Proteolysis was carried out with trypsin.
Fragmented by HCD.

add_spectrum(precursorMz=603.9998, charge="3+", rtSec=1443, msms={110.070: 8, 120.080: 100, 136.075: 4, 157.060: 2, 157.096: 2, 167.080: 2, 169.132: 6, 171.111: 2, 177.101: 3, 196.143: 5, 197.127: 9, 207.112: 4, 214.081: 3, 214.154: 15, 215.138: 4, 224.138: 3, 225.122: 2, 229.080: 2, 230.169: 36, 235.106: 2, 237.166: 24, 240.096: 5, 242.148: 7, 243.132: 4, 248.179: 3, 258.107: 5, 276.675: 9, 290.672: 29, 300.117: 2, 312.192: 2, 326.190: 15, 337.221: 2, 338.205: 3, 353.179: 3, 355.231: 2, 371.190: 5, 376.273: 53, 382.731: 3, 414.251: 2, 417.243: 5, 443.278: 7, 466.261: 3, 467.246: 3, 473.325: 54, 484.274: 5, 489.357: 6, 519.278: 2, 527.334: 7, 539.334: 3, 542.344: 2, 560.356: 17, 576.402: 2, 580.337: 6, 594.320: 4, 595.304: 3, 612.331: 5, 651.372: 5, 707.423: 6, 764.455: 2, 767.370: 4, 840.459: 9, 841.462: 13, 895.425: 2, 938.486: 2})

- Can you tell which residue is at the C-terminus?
  Lysine, i.e. K.

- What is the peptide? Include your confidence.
  QIIEQLSSGFFSPK(tmt)
Conf.: 0.99

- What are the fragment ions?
  120.080: imm(F), 207.112: internal FS-CO, 214.154: a2, 215.138: internal IE-CO, 224.138: b2-H2O, 225.122: b2-NH3, 230.169: intact tag, 235.106: internal FS, 237.166: y2++, 240.096: internal EQ-H2O, 242.148: b2, 243.132: internal IE, 258.107: internal EQ, 337.221: b3-H2O, 338.205: b3-NH3, 353.179: internal IEQ-H2O, 355.231: b3, 371.190: internal IEQ, 376.273: y1, 466.261: b4-H2O, 467.246: b4-NH3, 473.325: y2, 484.274: b4, 542.344: y3-H2O, 560.356: y3, 594.320: b5-H2O, 595.304: b5-NH3, 612.331: b5, 707.423: y4, 841.462: y13++, 938.486: b9-H2O